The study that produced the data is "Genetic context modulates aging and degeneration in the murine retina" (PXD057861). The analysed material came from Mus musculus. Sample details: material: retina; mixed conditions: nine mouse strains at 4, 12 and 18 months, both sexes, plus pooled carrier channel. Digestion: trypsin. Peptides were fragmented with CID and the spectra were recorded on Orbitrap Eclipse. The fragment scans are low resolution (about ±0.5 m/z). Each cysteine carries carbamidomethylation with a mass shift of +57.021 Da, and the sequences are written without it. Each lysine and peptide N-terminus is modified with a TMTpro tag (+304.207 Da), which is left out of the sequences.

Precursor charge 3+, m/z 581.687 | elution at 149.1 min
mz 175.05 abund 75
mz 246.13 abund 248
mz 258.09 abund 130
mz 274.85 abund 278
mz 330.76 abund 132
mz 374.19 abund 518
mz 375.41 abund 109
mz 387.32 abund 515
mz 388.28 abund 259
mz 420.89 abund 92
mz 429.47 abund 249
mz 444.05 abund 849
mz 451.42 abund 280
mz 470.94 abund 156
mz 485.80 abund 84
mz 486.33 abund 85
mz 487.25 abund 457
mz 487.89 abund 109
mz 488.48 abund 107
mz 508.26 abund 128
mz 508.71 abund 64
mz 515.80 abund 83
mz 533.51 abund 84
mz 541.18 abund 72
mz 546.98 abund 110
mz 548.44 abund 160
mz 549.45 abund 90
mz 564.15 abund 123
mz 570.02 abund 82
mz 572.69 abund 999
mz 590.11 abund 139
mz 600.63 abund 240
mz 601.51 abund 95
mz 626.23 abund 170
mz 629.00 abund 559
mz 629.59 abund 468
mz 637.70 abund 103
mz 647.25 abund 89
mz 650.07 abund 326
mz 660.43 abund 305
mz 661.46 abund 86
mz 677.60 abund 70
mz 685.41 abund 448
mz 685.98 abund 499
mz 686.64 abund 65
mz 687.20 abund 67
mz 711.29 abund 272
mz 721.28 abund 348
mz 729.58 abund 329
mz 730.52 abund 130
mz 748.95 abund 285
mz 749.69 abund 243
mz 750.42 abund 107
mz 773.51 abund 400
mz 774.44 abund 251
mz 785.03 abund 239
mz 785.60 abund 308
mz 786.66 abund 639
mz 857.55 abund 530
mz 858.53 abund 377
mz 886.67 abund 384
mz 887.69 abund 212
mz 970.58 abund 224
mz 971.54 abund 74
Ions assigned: 175.05 = y1 +R, 246.13 = y2 +A, 374.19 = y3 +Q, 487.25 = y4 +L, 729.58 = y6 +EL, 857.55 = y7 +Q, 429.47 = y7++, 970.58 = y8 +I, 485.80 = y8++, 660.43 = b3 +LQN, 773.51 = b4 +L, 886.67 = b5 +I, 572.69 = b7++ +QE, 629.00 = b8++ +L, 685.41 = b9++ +L, 749.69 = b10++ +Q, 785.03 = b11++ +A, 533.51 = y9-H2O++, 661.46 = b3 13C, 730.52 = y6 13C, 774.44 = b4 13C, 858.53 = y7 13C, 887.69 = b5 13C, 971.54 = y8 13C
Peptide matches:
* LQNLIQELLQAR 0.99
PTMs: only the fixed ones; Monoisotopic mass: 1742.0375 Da; Backbone bonds with an ion: 9 of 11; Protein: Calbindin (Calb1, P12658); Taxon: Mus musculus; Observed mass: 1742.039 Da; Termini: one end was not made by the enzyme